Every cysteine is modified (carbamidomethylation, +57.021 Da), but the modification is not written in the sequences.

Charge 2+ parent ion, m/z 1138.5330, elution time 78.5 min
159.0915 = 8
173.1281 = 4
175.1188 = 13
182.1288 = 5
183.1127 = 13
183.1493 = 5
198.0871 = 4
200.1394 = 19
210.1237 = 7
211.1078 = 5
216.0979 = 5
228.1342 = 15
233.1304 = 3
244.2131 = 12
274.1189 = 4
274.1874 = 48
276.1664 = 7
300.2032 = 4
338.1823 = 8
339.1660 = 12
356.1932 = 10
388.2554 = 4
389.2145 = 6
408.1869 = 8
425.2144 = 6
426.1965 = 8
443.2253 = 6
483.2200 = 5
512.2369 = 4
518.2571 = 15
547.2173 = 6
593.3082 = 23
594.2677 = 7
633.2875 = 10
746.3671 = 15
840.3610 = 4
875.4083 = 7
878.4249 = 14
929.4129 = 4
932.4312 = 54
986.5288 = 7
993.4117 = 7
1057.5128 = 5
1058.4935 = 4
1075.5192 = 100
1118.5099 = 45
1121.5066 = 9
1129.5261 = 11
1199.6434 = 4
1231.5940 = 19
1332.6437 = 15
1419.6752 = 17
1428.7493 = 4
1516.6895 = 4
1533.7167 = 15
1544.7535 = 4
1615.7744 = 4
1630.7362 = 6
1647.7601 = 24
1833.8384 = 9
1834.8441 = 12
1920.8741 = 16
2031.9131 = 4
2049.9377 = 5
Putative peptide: QVQSWNNSTLWGELDEDVR
Estimated confidence: firm
PTMs: none; Chemical formula: C98H146N28O35; Error: +0.4 ppm; Taxon: Entamoeba histolytica; Order not shown by the fragments: Q1-V2
Ions assigned:
- 175.12: y1
- 274.19: y2
- 389.21: y3
- 518.26: y4
- 633.29: y5
- 746.37: y6
- 875.41: y7
- 932.43: y8
- 1118.51: y9
- 1231.59: y10
- 1332.64: y11
- 1419.68: y12
- 1533.72: y13
- 1647.76: y14
- 1833.84: y15
- 1920.87: y16
- 228.13: b2
- 356.19: b3
- 443.23: b4
- 1516.69: y13-NH3
- 1630.74: y14-NH3
- 2031.91: y17-NH3
- 210.12: b2-H2O
- 211.11: b2-NH3
- 338.18: b3-H2O
- 339.17: b3-NH3
- 425.21: b4-H2O
- 426.20: b4-NH3
- 840.36: b7-NH3
- 200.14: a2
- 1129.53: precursor-H2O++
- 198.09: int. QS-H2O
- 216.10: int. QS
- 274.12: int. SW
- 159.09: immonium W
- 1834.84: y15 isotope

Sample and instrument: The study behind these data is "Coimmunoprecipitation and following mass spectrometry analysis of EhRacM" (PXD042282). Source species: Entamoeba histolytica HM-1:IMSS. Sample details: strain: HM-1:IMSS; material: trophozoites; genotype: empty vector (pEhEx-HA mock); treatment: DSP crosslinking; medium: BIS medium; extract: anti-HA co-immunoprecipitation eluate. The peptides result from digestion with trypsin. Instrument for these spectra: Orbitrap Fusion Lumos.